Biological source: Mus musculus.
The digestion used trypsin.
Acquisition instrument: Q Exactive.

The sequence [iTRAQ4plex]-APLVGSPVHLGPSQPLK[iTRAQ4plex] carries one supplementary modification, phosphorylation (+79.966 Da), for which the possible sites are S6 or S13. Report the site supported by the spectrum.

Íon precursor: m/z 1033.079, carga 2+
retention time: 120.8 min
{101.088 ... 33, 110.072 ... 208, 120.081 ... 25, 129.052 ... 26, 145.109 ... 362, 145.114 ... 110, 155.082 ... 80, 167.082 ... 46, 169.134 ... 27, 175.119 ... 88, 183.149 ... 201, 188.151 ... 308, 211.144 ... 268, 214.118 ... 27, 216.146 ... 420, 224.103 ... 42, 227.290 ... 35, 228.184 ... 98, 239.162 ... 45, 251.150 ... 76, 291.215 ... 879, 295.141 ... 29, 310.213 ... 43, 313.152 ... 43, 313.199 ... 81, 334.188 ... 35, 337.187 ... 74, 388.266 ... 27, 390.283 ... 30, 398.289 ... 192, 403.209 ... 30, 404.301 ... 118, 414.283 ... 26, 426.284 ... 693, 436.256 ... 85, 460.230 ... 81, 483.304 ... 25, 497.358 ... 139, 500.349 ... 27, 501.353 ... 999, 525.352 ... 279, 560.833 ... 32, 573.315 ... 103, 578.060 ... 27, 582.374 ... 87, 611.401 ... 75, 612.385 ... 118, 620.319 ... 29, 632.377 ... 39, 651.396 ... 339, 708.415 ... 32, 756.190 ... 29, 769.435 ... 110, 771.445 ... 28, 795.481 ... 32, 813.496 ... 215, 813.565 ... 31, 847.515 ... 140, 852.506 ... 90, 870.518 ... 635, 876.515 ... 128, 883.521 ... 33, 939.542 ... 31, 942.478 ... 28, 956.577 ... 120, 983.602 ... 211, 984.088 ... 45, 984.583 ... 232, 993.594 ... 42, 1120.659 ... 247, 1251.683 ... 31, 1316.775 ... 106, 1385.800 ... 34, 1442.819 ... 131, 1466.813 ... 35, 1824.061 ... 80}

A fit to y6 at 813.496, y7 at 870.518 and y9 at 1120.659 is obtained with S6 and not with S13. The site is S6, and the peptide is written [iTRAQ4plex]-APLVGS[Phospho]PVHLGPSQPLK[iTRAQ4plex].

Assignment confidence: 0.99
Peak identities: 110.07 is H immonium, 145.11 is intact tag, 155.08 is internal GP, 183.15 is internal PL-CO, 188.15 is a1, 211.14 is internal PL, 216.15 is b1, 251.15 is internal HL, 291.22 is y1, 295.14 is internal PSQ-H2O, 310.21 is internal PLV, 313.15 is internal PSQ, 313.20 is b2, 334.19 is internal PVH, 398.29 is a3, 404.30 is y2, 426.28 is b3, 497.36 is a4, 501.35 is y3, 525.35 is b4, 560.83 is y9 2+, 582.37 is b5, 611.40 is y4-H2O, 612.39 is y4-NH3, 651.40 is b6-H3PO4, 771.45 is y14-H3PO4 2+, 795.48 is y6-H2O, 813.50 is y6, 847.52 is b8-H3PO4, 852.51 is y7-H2O, 870.52 is y7, 876.52 is y16-H3PO4 2+, 983.60 is y8, 984.09 is p-H3PO4 2+, 984.58 is b9-H3PO4, 1120.66 is y9, 1316.78 is y11, 1385.80 is y12-H3PO4, 1442.82 is y13-H3PO4, 1466.81 is b14-H3PO4